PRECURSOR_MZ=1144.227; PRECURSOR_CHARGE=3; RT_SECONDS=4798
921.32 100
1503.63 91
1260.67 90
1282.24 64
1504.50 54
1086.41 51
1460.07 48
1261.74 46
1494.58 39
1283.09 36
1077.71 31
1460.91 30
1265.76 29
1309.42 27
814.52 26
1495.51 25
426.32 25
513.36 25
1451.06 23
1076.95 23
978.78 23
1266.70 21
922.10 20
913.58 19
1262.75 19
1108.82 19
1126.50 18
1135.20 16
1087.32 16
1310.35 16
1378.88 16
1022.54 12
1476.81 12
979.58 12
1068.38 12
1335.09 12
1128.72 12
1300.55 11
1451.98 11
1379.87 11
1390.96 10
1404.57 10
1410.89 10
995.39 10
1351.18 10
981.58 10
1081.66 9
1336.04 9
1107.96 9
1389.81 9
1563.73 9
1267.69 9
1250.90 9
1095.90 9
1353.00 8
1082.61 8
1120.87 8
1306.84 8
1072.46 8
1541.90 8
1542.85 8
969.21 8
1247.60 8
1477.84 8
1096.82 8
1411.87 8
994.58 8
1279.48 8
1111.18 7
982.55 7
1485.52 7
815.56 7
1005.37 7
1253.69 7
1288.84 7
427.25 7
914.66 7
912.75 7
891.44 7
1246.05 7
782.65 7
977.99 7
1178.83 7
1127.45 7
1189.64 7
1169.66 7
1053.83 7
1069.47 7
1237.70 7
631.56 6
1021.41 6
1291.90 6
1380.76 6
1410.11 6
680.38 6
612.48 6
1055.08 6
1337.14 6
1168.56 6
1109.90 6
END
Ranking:
* ILHTLLASGEDALDFTQESEPSYVSDVSPPGR (confidence 90%)
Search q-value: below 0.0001 | Source protein: Nuclear pore complex protein Nup93 (Nup93, Q66HC5) | Protein's organism: Rattus norvegicus | Observed mass: 3429.659 Da | Order not shown by the fragments: I1-A7, G9-E18, P21-Y23, P29-R32
Peak annotations:
| m/z | ion |
|---|---|
| 1503.63 | b28(2+) |
| 1260.67 | y12 |
| 1086.41 | b20(2+) |
| 1460.07 | b27(2+) |
| 1261.74 | y12 isotope |
| 1494.58 | b28-H2O(2+) |
| 1309.42 | b24(2+) |
| 814.52 | y8 |
| 426.32 | y4 |
| 513.36 | y5 |
| 913.58 | y9 |
| 1476.81 | y14 |
| 1335.09 | y25(2+) |
| 1390.96 | y13 isotope |
| 1389.81 | y13 |
| 1250.90 | b23-H2O(2+) |
| 1353.00 | b25(2+) |
| 1306.84 | a13 |
| 969.21 | b18-H2O(2+) |
| 1477.84 | y14 isotope |
| 815.56 | y8 isotope |
| 427.25 | y4 isotope |
| 914.66 | y9 isotope |
| 977.99 | b18(2+) |
| 1189.64 | y22-H2O(2+) |
| 1291.90 | y24(2+) |
| 612.48 | y6 |

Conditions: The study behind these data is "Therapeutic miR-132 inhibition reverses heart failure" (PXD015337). The sample originates from Rattus norvegicus. The sample: material: neonatal rat cardiomyocytes, membrane protein fraction. Protease for the digest: trypsin. MS instrument: Orbitrap Fusion Lumos. Fragment m/z values are accurate only to about 0.5.